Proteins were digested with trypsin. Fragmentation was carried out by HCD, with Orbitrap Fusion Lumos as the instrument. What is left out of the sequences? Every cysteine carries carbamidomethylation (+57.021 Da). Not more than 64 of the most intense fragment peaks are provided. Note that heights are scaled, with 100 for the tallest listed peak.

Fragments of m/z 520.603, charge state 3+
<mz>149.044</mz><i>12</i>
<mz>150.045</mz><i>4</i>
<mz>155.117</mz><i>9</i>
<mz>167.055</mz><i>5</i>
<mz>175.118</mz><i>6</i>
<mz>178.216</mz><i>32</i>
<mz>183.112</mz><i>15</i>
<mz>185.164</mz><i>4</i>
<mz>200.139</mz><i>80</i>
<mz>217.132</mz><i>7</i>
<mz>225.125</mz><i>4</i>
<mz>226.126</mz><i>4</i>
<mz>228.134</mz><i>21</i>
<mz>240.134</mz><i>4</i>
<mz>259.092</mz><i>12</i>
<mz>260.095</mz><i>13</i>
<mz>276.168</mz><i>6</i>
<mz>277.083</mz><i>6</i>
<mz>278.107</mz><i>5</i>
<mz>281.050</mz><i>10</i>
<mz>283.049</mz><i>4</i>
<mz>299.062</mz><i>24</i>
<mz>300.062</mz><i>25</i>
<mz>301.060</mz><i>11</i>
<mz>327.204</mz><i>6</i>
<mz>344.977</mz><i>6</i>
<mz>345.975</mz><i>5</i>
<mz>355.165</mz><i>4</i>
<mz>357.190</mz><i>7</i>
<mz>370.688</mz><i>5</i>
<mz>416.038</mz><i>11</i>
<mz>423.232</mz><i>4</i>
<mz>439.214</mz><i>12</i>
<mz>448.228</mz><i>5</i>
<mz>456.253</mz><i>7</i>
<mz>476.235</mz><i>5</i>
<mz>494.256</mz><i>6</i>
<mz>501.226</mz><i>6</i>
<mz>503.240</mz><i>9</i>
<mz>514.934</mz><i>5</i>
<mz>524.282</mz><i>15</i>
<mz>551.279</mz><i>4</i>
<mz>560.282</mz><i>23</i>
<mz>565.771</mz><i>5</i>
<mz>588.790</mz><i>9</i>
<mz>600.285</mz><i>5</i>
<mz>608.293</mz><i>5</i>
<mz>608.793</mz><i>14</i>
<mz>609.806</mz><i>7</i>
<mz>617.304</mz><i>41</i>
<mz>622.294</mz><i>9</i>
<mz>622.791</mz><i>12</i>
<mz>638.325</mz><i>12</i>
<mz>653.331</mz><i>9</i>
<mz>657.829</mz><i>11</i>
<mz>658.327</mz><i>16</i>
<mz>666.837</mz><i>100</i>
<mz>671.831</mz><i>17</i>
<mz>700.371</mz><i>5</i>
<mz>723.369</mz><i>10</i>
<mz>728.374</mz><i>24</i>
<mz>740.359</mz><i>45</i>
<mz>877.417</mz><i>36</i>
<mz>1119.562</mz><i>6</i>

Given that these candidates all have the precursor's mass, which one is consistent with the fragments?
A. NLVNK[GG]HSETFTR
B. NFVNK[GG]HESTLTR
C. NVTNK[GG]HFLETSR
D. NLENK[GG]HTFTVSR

Answer: A, NLVNK[GG]HSETFTR. Matched b and y ions by option: 16 for A, 3 for B, 2 for C and 6 for D.

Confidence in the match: 99%
Peak annotations: 175.12 is y1 +R, 276.17 is y2 +T, 423.23 is y3 +F, 524.28 is y4 +T, 653.33 is y5 +E, 740.36 is y6 +S, 370.69 is y6²⁺, 877.42 is y7 +H, 439.21 is y7²⁺, 1119.56 is y8 +K[GG], 560.28 is y8²⁺, 617.30 is y9²⁺ +N, 666.84 is y10²⁺ +V, 723.37 is y11²⁺ +L, 228.13 is b2 +NL, 327.20 is b3 +V, 551.28 is y8-H2O²⁺, 608.29 is y9-H2O²⁺, 608.79 is y9-NH3²⁺, 657.83 is y10-H2O²⁺, 658.33 is y10-NH3²⁺, 200.14 is a2, 514.93 is p-NH3³⁺, 357.19 is int. NK[GG]